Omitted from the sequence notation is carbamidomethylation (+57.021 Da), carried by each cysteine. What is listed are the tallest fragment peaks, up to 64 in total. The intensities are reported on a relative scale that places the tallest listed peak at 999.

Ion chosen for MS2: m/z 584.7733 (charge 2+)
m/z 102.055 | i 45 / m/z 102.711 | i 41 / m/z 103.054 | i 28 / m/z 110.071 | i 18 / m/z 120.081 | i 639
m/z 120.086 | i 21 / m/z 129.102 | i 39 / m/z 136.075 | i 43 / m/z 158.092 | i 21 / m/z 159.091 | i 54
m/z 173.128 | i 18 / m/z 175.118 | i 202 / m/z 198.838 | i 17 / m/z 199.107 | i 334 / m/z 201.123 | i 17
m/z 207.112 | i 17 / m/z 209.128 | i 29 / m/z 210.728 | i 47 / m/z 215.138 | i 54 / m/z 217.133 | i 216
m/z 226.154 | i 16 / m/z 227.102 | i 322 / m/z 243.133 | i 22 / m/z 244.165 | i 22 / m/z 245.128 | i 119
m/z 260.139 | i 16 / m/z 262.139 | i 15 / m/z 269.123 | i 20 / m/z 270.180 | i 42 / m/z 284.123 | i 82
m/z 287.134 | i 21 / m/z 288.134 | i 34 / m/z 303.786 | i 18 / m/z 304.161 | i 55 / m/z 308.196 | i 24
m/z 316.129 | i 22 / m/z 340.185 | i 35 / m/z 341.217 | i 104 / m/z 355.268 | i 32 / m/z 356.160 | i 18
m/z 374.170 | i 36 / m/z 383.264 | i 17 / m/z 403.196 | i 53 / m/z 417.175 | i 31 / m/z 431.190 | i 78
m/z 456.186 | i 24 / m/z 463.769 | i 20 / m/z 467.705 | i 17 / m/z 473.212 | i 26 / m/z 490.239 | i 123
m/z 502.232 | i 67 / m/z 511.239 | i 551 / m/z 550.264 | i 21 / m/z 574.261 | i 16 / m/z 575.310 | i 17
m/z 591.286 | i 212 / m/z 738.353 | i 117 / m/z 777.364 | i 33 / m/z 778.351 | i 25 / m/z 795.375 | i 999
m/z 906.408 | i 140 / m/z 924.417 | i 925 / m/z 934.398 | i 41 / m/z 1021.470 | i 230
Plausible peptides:
1) FPEGFTWER (prob. 99%)
Modified residues: none; Formula: C56H73N13O15; Precursor error: -2.4 ppm; Intensity explained: 87%; Bond coverage: 8 of 8; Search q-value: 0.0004; Observed mass: 1167.532 Da; Cleavage: one end was not made by the enzyme; Residues the ladder does not order: none
Fragment ions:
m/z 102.055 | i 45 | id imm. E / m/z 102.711 | i 41 | id unassigned / m/z 103.054 | i 28 | id unassigned / m/z 110.071 | i 18 | id unassigned / m/z 120.081 | i 639 | id imm. F
m/z 120.086 | i 21 | id unassigned / m/z 129.102 | i 39 | id unassigned / m/z 136.075 | i 43 | id unassigned / m/z 158.092 | i 21 | id y1-NH3+ / m/z 159.091 | i 54 | id imm. W
m/z 173.128 | i 18 | id unassigned / m/z 175.118 | i 202 | id y1+ / m/z 198.838 | i 17 | id unassigned / m/z 199.107 | i 334 | id int. PE-CO / m/z 201.123 | i 17 | id unassigned
m/z 207.112 | i 17 | id unassigned / m/z 209.128 | i 29 | id unassigned / m/z 210.728 | i 47 | id unassigned / m/z 215.138 | i 54 | id unassigned / m/z 217.133 | i 216 | id a2+
m/z 226.154 | i 16 | id unassigned / m/z 227.102 | i 322 | id int. PE / m/z 243.133 | i 22 | id unassigned / m/z 244.165 | i 22 | id unassigned / m/z 245.128 | i 119 | id b2+
m/z 260.139 | i 16 | id int. TW-CO / m/z 262.139 | i 15 | id unassigned / m/z 269.123 | i 20 | id unassigned / m/z 270.180 | i 42 | id unassigned / m/z 284.123 | i 82 | id int. PEG
m/z 287.134 | i 21 | id y2-NH3+ / m/z 288.134 | i 34 | id int. TW / m/z 303.786 | i 18 | id unassigned / m/z 304.161 | i 55 | id y2+ / m/z 308.196 | i 24 | id unassigned
m/z 316.129 | i 22 | id int. WE / m/z 340.185 | i 35 | id unassigned / m/z 341.217 | i 104 | id unassigned / m/z 355.268 | i 32 | id unassigned / m/z 356.160 | i 18 | id b3-H2O+
m/z 374.170 | i 36 | id b3+ / m/z 383.264 | i 17 | id unassigned / m/z 403.196 | i 53 | id a4+ / m/z 417.175 | i 31 | id int. TWE / m/z 431.190 | i 78 | id b4+
m/z 456.186 | i 24 | id unassigned / m/z 463.769 | i 20 | id unassigned / m/z 467.705 | i 17 | id unassigned / m/z 473.212 | i 26 | id y3-NH3+ / m/z 490.239 | i 123 | id y3+
m/z 502.232 | i 67 | id y8-H2O++ / m/z 511.239 | i 551 | id y8++ / m/z 550.264 | i 21 | id unassigned / m/z 574.261 | i 16 | id y4-NH3+ / m/z 575.310 | i 17 | id unassigned
m/z 591.286 | i 212 | id y4+ / m/z 738.353 | i 117 | id y5+ / m/z 777.364 | i 33 | id y6-H2O+ / m/z 778.351 | i 25 | id y6-NH3+ / m/z 795.375 | i 999 | id y6+
m/z 906.408 | i 140 | id y7-H2O+ / m/z 924.417 | i 925 | id y7+ / m/z 934.398 | i 41 | id unassigned / m/z 1021.470 | i 230 | id y8+

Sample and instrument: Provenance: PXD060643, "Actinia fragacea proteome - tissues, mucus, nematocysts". The analysed material came from Actinia fragacea. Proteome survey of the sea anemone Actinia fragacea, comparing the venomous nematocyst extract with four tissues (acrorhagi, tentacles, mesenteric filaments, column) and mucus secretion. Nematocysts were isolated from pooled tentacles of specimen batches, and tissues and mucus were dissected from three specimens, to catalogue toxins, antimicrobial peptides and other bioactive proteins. Experimental condition: extract: SDT buffer protein extract, trypsin digest. The peptides result from digestion with trypsin. MS instrument: Q Exactive HF | fragmentation: HCD.